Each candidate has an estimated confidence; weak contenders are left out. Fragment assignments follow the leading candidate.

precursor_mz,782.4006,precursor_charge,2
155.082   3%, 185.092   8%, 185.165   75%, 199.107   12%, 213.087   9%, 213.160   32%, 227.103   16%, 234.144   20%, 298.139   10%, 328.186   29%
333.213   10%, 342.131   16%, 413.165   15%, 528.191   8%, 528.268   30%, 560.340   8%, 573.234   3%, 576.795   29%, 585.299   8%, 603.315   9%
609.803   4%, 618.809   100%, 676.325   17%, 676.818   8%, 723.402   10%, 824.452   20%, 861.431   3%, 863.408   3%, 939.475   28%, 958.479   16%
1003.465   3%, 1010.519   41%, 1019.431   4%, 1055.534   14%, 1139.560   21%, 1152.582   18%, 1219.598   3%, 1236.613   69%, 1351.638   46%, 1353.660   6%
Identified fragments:
234.144,y2
333.213,y3
560.340,y5
723.402,y6
824.452,y7
939.475,y8
1010.519,y9
1139.560,y10
1236.613,y11
618.809,y11(2+)
1351.638,y12
676.325,y12(2+)
213.160,b2
328.186,b3
609.803,y11-H2O(2+)
185.165,a2
185.092,int(DP-CO)
199.107,int(PQ[Deamidated]-CO)
213.087,int(DP)
227.103,int(PQ[Deamidated])
298.139,int(PQ[Deamidated]A)
342.131,int(DPQ[Deamidated])
413.165,int(DPQ[Deamidated]A)
Interpretation: VIDPQ[Deamidated]ADTYNLVSK, almost certain, 99%
Precursor mass error: +2.5 ppm; Cleavages seen: 10 of 13; Protein's organism: Homo sapiens; Observed mass: 1562.787 Da; Order taken from the database: V1-I2, N10-L11, S13-K14

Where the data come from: Material from Homo sapiens was analysed. Cleavage enzyme: trypsin. Peptides were fragmented with HCD.